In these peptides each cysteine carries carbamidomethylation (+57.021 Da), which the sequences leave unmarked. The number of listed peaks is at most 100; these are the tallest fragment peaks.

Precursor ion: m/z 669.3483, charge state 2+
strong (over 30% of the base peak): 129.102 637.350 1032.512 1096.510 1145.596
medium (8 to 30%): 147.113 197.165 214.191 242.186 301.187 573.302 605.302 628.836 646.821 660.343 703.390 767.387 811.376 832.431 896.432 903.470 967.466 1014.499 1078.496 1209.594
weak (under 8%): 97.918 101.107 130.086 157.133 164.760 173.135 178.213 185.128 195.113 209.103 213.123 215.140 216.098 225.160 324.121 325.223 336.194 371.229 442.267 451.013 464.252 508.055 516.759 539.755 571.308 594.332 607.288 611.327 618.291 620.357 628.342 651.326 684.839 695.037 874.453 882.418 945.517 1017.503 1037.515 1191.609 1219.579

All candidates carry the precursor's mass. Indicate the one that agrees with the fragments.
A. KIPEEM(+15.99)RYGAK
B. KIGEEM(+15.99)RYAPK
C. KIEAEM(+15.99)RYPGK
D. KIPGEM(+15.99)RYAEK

Option C.

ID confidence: near certain
What each peak is:
* 129.102 = y1-H2O
* 1032.512 = y9-CH4SO
* 637.350 = prec-CH4SO 2+
* 1096.510 = y9
* 1145.596 = y10-CH4SO
* 903.470 = y8-CH4SO
* 301.187 = y3
* 967.466 = y8
* 1209.594 = y10
* 832.431 = y7-CH4SO
* 605.302 = y10 2+
* 703.390 = y6-CH4SO
* 767.387 = y6
* 242.186 = b2
* 1078.496 = y9-H2O
* 896.432 = y7
* 660.343 = prec-H2O 2+
* 573.302 = y10-CH4SO 2+
* 147.113 = y1
* 214.191 = a2
* 101.107 = a1
* 1037.515 = b8
* 371.229 = b3
* 464.252 = y4
* 225.160 = b2-NH3
* 130.086 = y1-NH3
* 620.357 = y5
* 874.453 = b7
* 571.308 = b5
* 539.755 = y9-H2O 2+
* 442.267 = b4